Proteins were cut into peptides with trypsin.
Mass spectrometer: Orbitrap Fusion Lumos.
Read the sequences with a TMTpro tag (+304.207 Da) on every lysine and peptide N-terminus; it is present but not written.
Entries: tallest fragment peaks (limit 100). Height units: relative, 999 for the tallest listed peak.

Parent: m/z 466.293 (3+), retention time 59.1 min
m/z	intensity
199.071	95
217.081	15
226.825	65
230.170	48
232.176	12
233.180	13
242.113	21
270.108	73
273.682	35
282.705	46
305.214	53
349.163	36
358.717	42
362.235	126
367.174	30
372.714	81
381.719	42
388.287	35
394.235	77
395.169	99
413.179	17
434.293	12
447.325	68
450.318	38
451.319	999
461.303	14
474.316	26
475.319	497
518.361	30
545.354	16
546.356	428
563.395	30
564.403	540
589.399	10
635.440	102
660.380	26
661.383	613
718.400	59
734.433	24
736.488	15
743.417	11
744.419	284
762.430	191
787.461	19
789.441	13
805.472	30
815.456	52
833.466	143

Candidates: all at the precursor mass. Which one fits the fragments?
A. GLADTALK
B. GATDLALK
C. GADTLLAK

The answer is GLADTALK, option A. The b and y ion matches total 11 for A, 7 for B and 4 for C.

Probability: 0.99
Annotated peaks:
199.071 → int DT-H2O
217.081 → int DT
282.705 → y2++
305.214 → intact tag
362.235 → b1+
434.293 → y1-NH3+
447.325 → a2+
451.319 → y1+
475.319 → b2+
518.361 → a3+
546.356 → b3+
564.403 → y2+
635.440 → y3+
661.383 → b4+
734.433 → a5+
736.488 → y4+
744.419 → b5-H2O+
762.430 → b5+
805.472 → a6+
815.456 → b6-H2O+
833.466 → b6+